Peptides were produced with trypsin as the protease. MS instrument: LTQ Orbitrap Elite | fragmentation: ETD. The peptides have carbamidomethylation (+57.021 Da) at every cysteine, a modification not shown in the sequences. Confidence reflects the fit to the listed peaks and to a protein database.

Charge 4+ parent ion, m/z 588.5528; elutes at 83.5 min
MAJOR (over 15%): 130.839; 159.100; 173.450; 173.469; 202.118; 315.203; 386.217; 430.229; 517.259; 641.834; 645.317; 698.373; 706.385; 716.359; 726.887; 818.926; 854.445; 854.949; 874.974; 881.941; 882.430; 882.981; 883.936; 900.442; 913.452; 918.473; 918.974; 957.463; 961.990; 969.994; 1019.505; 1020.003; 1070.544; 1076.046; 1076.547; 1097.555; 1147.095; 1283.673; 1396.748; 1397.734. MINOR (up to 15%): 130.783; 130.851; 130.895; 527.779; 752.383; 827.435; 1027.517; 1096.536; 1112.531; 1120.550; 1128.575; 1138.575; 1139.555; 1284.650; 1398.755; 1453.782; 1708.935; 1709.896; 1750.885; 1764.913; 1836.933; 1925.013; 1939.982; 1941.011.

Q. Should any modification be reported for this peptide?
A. No, none.

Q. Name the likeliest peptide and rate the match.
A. SPLDSQASPGLMLHAGAATSQRR
Match probability: 99%
Competing matches: n/a

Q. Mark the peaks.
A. 159.10 = z1 | 641.83 = z12++ | 698.37 = z13++ | 726.89 = z14++ | 818.93 = z16++ | 854.45 = z17++ | 918.47 = z18++ | 961.99 = z19++ | 1076.05 = z21++ | 202.12 = c2 | 315.20 = c3 | 430.23 = c4 | 517.26 = c5 | 645.32 = c6 | 716.36 = c7 | 900.44 = c9 | 957.46 = c10 | 1070.54 = c11 | 1019.51 = c21++ | 1097.56 = c22++ | 1396.75 = z13+H | 854.95 = z17++ 13C | 918.97 = z18++ 13C | 1020.00 = c21++ 13C | 1076.55 = z21++ 13C

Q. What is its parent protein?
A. 3',5'-cyclic-AMP phosphodiesterase 4A (Pde4a, O89084), residues 116 to 138.